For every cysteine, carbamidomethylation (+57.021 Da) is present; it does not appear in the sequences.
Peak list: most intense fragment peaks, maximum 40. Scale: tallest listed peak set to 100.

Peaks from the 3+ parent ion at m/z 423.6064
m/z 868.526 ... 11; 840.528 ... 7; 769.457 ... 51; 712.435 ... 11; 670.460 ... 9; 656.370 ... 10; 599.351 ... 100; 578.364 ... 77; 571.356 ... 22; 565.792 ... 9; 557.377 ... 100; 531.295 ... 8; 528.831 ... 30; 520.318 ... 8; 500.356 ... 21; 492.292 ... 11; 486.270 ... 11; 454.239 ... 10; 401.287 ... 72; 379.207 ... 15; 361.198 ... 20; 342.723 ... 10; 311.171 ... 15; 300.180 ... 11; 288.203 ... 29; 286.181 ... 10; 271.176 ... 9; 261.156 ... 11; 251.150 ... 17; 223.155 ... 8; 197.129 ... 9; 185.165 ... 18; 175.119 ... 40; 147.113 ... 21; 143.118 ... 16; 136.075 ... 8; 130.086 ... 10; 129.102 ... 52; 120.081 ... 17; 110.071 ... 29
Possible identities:
1. IVRTEIGVLLR - almost certain
Theoretical neutral mass: 1267.7976 Da | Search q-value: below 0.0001 | Neutral mass: 1267.797 Da
Matched peaks:
y5: 557.377
b5: 599.351
y10 2+: 578.364
y3: 401.287
b7: 769.457
y1: 175.119
y9 2+: 528.831
y2: 288.203
a5: 571.356
y4: 500.356
a2: 185.165
b8: 868.526
b5 2+: 300.180
b6: 712.435
internal VRTE: 486.270
y2-NH3: 271.176
y6: 670.460
y9-NH3 2+: 520.318
a8: 840.528

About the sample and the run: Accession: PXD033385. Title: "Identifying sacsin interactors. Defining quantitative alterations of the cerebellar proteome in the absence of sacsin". Organisms in this study: Homo sapiens and Mus musculus. The sample: strain: C57BL/6; material: cerebellum; genotype: Sacs knockout; extract: whole tissue lysate (8 M urea); method: Orbitrap Exploris 480. Protein cleavage by trypsin. Method used for fragmentation: HCD.